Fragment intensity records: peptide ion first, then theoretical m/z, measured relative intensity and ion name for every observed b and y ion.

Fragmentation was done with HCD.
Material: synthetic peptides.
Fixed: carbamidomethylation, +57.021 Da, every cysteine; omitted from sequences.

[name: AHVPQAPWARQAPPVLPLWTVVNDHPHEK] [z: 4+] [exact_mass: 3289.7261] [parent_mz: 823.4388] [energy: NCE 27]
    pic 147.1128 intensité 2.4 [y1]
    pic 209.1033 intensité 81.8 [b2]
    pic 276.1554 intensité 2.5 [y2]
    pic 308.1717 intensité 100.0 [b3]
    pic 324.1666 intensité 2.1 [y5^2]
    pic 413.2143 intensité 2.4 [y3]
    pic 438.5669 intensité 1.6 [b12^3]
    pic 438.7016 intensité 1.2 [y7^2]
    pic 470.9178 intensité 1.1 [b13^3]
    pic 488.2358 intensité 2.6 [y8^2]
    pic 492.2528 intensité 0.8 [y12^3]
    pic 503.2687 intensité 0.7 [b14^3]
    pic 510.2671 intensité 14.4 [y4]
    pic 533.2831 intensité 0.9 [b5]
    pic 537.7700 intensité 2.1 [y9^2]
    pic 573.9863 intensité 0.8 [b16^3]
    pic 588.2938 intensité 2.3 [y10^2]
    pic 604.3202 intensité 3.3 [b6]
    pic 606.3372 intensité 1.5 [b17^3]
    pic 647.3260 intensité 6.9 [y5]
    pic 657.3467 intensité 7.0 [b12^2]
    pic 660.0230 intensité 1.3 [y17^3]
    pic 681.3335 intensité 6.6 [y11^2]
    pic 705.8731 intensité 2.2 [b13^2]
    pic 762.3529 intensité 2.6 [y6]
    pic 786.4019 intensité 18.3 [y13^2]
    pic 802.1010 intensité 1.2 [y21^3]
    pic 803.9337 intensité 9.7 [b15^2]
    pic 842.9439 intensité 2.1 [y14^2]
    pic 860.4757 intensité 15.2 [b16^2]
    pic 876.3959 intensité 7.4 [y7]
    pic 896.4783 intensité 1.9 [y23^3]
    pic 920.1574 intensité 1.3 [y24^3]
    pic 965.5441 intensité 5.9 [b18^2]
    pic 975.4643 intensité 12.6 [y8]
    pic 989.5309 intensité 10.9 [y17^2]
    pic 995.1945 intensité 28.1 [y26^3]
    pic 1028.2173 intensité 5.2 [y27^3]
    pic 1074.5327 intensité 5.8 [y9]
    pic 1175.5803 intensité 8.8 [y10]
    pic 1313.6862 intensité 1.6 [b12]
    pic 1361.6597 intensité 4.5 [y11]
    pic 1571.7965 intensité 5.6 [y13]
    pic 1572.8176 intensité 5.4 [b28^2]
$$$$

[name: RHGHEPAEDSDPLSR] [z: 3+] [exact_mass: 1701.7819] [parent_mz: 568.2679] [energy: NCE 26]
    pic 175.1190 intensité 2.5 [y1]
    pic 236.6475 intensité 4.7 [y4^2]
    pic 244.6275 intensité 7.0 [b4^2]
    pic 262.1510 intensité 2.4 [y2]
    pic 294.1673 intensité 6.0 [b2]
    pic 309.1488 intensité 43.6 [b5^2]
    pic 351.1888 intensité 2.1 [b3]
    pic 357.6751 intensité 21.4 [b6^2]
    pic 375.2350 intensité 0.9 [y3]
    pic 393.1937 intensité 30.1 [b7^2]
    pic 457.7150 intensité 29.0 [b8^2]
    pic 472.2878 intensité 72.4 [y4]
    pic 488.2477 intensité 24.0 [b4]
    pic 515.2285 intensité 21.5 [b9^2]
    pic 543.7567 intensité 100.0 [y10^2]
    pic 558.7445 intensité 8.2 [b10^2]
    pic 587.3148 intensité 7.6 [y5]
    pic 608.2780 intensité 4.5 [y11^2]
    pic 616.2579 intensité 66.3 [b11^2]
    pic 617.2903 intensité 89.4 [b5]
    pic 664.7844 intensité 0.7 [b12^2]
    pic 674.3468 intensité 19.6 [y6]
    pic 676.8075 intensité 1.0 [y12^2]
    pic 705.3182 intensité 2.9 [y13^2]
    pic 721.3264 intensité 0.8 [b13^2]
    pic 773.8477 intensité 1.0 [y14^2]
    pic 785.3801 intensité 2.8 [b7]
    pic 789.3737 intensité 27.4 [y7]
    pic 914.4227 intensité 0.9 [b8]
    pic 918.4163 intensité 26.6 [y8]
    pic 989.4534 intensité 14.0 [y9]
    pic 1086.5062 intensité 25.6 [y10]
    pic 1231.5087 intensité 2.0 [b11]
$$$$

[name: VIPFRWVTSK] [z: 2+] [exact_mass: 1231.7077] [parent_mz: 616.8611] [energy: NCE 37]
    pic 147.1128 intensité 16.5 [y1]
    pic 213.1598 intensité 9.8 [b2]
    pic 234.1448 intensité 15.3 [y2]
    pic 335.1925 intensité 8.9 [y3]
    pic 434.2609 intensité 2.0 [y4]
    pic 462.2585 intensité 1.2 [y7^2]
    pic 510.7849 intensité 63.2 [y8^2]
    pic 567.3269 intensité 4.4 [y9^2]
    pic 613.3820 intensité 1.6 [b5]
    pic 620.3402 intensité 3.1 [y5]
    pic 776.4413 intensité 4.0 [y6]
    pic 799.4614 intensité 1.9 [b6]
    pic 898.5298 intensité 1.2 [b7]
    pic 923.5098 intensité 8.1 [y7]
    pic 999.5775 intensité 1.6 [b8]
    pic 1020.5625 intensité 100.0 [y8]
    pic 1086.6095 intensité 1.3 [b9]
    pic 1133.6466 intensité 1.2 [y9]
$$$$

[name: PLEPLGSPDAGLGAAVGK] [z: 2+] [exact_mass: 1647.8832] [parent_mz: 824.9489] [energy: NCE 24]
    pic 147.1128 intensité 9.9 [y1]
    pic 204.1343 intensité 18.2 [y2]
    pic 211.1441 intensité 42.7 [b2]
    pic 303.2027 intensité 6.4 [y3]
    pic 340.1867 intensité 100.0 [b3]
    pic 437.2395 intensité 4.8 [b4]
    pic 502.2984 intensité 6.8 [y6]
    pic 550.3235 intensité 7.3 [b5]
    pic 607.3450 intensité 8.9 [b6]
    pic 655.3591 intensité 67.1 [y15^2]
    pic 672.4039 intensité 7.6 [y8]
    pic 694.3770 intensité 22.3 [b7]
    pic 719.8804 intensité 20.7 [y16^2]
    pic 743.4410 intensité 6.6 [y9]
    pic 955.5208 intensité 48.1 [y11]
    pic 977.4938 intensité 7.0 [b10]
    pic 1042.5527 intensité 15.5 [y12]
    pic 1099.5742 intensité 20.2 [y13]
    pic 1309.7111 intensité 69.9 [y15]
$$$$

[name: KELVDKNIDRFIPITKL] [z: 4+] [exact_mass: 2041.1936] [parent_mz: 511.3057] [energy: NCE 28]
    pic 132.1019 intensité 34.1 [y1]
    pic 258.1448 intensité 4.6 [b2]
    pic 260.1969 intensité 22.3 [y2]
    pic 286.1943 intensité 59.0 [y5^2]
    pic 361.2445 intensité 20.0 [y3]
    pic 371.2289 intensité 9.3 [b3]
    pic 404.5629 intensité 5.0 [b10^3]
    pic 414.2347 intensité 6.6 [b7^2]
    pic 453.5858 intensité 8.6 [b11^3]
    pic 470.2973 intensité 10.9 [b4]
    pic 474.3286 intensité 5.8 [y4]
    pic 486.6328 intensité 30.2 [y12^3]
    pic 491.2804 intensité 51.3 [b12^3]
    pic 494.3211 intensité 7.0 [y8^2]
    pic 523.6313 intensité 47.4 [b13^3]
    pic 524.9751 intensité 5.7 [y13^3]
    pic 528.2902 intensité 5.4 [b9^2]
    pic 551.8346 intensité 26.6 [y9^2]
    pic 557.9979 intensité 10.0 [y14^3]
    pic 561.3260 intensité 7.3 [b14^3]
    pic 571.3813 intensité 100.0 [y5]
    pic 585.3243 intensité 31.2 [b5]
    pic 595.0086 intensité 24.0 [b15^3]
    pic 595.6926 intensité 31.8 [y15^3]
    pic 606.3408 intensité 4.9 [b10^2]
    pic 608.3766 intensité 34.5 [y10^2]
    pic 637.7069 intensité 4.1 [b16^3]
    pic 638.7068 intensité 56.4 [y16^3]
    pic 665.3981 intensité 59.6 [y11^2]
    pic 679.8750 intensité 19.1 [b11^2]
    pic 713.4192 intensité 18.2 [b6]
    pic 729.4456 intensité 4.9 [y12^2]
    pic 736.4170 intensité 56.7 [b12^2]
    pic 784.9434 intensité 6.5 [b13^2]
    pic 786.9590 intensité 4.7 [y13^2]
    pic 836.4932 intensité 6.3 [y14^2]
    pic 841.4854 intensité 25.2 [b14^2]
    pic 892.0093 intensité 20.0 [b15^2]
$$$$

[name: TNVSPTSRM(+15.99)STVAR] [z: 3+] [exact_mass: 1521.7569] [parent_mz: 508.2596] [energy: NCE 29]
    pic 175.1190 intensité 3.7 [y1]
    pic 216.0979 intensité 59.6 [b2]
    pic 315.1663 intensité 9.3 [b3]
    pic 402.1983 intensité 2.6 [b4]
    pic 446.2722 intensité 0.7 [y4]
    pic 462.2400 intensité 1.0 [y8^2]
    pic 512.7639 intensité 3.2 [y9^2]
    pic 533.3042 intensité 0.6 [y5]
    pic 561.2902 intensité 89.1 [y10^2]
    pic 604.8062 intensité 100.0 [y11^2]
    pic 654.3405 intensité 75.1 [y12^2]
    pic 711.3619 intensité 11.9 [y13^2]
$$$$

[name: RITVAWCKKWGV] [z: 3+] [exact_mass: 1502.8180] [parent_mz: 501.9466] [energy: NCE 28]
    pic 118.0863 intensité 36.6 [y1]
    pic 175.1077 intensité 14.8 [y2]
    pic 361.1870 intensité 8.0 [y3]
    pic 371.2401 intensité 12.9 [b3]
    pic 389.2074 intensité 14.4 [y6^2]
    pic 470.3085 intensité 44.2 [b4]
    pic 482.2471 intensité 19.2 [y7^2]
    pic 489.2820 intensité 18.7 [y4]
    pic 517.7656 intensité 5.7 [y8^2]
    pic 541.3456 intensité 100.0 [b5]
    pic 572.3264 intensité 15.1 [b9^2]
    pic 617.3770 intensité 30.5 [y5]
    pic 665.3661 intensité 14.2 [b10^2]
    pic 693.8768 intensité 6.7 [b11^2]
    pic 727.4250 intensité 28.6 [b6]
    pic 777.4076 intensité 82.1 [y6]
    pic 887.4556 intensité 8.7 [b7]
    pic 963.4869 intensité 16.0 [y7]
$$$$

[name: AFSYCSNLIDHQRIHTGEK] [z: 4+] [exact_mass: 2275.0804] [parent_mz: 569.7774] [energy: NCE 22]
    pic 147.1128 intensité 1.1 [y1]
    pic 219.1128 intensité 14.8 [b2]
    pic 306.1448 intensité 3.5 [b3]
    pic 369.2002 intensité 0.6 [y9^3]
    pic 445.2372 intensité 1.1 [y11^3]
    pic 482.9319 intensité 0.5 [y12^3]
    pic 549.9569 intensité 2.8 [y14^3]
    pic 553.2967 intensité 1.4 [y9^2]
    pic 603.3005 intensité 15.7 [y15^3]
    pic 610.8102 intensité 3.9 [y10^2]
    pic 657.6549 intensité 15.9 [y16^3]
    pic 667.3522 intensité 5.0 [y11^2]
    pic 686.6656 intensité 100.0 [y17^3]
    pic 723.8942 intensité 1.9 [y12^2]
    pic 735.6884 intensité 5.1 [y18^3]
    pic 824.4317 intensité 5.7 [y14^2]
    pic 904.4470 intensité 9.7 [y15^2]
$$$$